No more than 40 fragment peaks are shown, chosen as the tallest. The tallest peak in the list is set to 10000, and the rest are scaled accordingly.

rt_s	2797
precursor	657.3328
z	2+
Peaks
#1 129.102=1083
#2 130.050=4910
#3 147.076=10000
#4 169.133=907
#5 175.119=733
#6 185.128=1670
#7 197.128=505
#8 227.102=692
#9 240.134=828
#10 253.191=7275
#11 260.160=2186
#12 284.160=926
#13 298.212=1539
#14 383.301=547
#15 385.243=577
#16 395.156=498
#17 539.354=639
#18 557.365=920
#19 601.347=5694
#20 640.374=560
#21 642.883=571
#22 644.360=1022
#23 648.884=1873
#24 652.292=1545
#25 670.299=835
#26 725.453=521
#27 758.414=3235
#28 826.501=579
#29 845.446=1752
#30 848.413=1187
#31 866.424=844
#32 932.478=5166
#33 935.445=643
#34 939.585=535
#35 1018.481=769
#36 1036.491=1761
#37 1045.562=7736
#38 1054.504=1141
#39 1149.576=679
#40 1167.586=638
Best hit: EKEGPEPVSTLQ, 85% / something unlisted, 15%
Modified residues: none
Chemical formula: C56H92N14O22
Calculated mass: 1312.6511 Da
Share of listed intensity explained: 38%
Cleavages seen: 4 of 11
Protein match: dynamin GTPase (AXG93_1838s1110, A0A176WGT2)
Species: Marchantia polymorpha
Measured neutral mass: 1312.651 Da
Termini: one end was not made by the enzyme
Identified fragments:
- 147.076: y1+
- 260.160: y2+
- 644.360: y6+
- 670.299: b6+
- 866.424: b8+
- 1054.504: b10+
- 1167.586: b11+
- 130.050: y1-NH3+
- 240.134: b2-H2O+
- 652.292: b6-H2O+
- 848.413: b8-H2O+
- 935.445: b9-H2O+
- 1036.491: b10-H2O+
- 1149.576: b11-H2O+
- 284.160: internal-PVS

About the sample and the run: Species sampled: Marchantia polymorpha. Digestion of the proteins employed trypsin. Which instrument and fragmentation? Orbitrap Exploris 480 and HCD.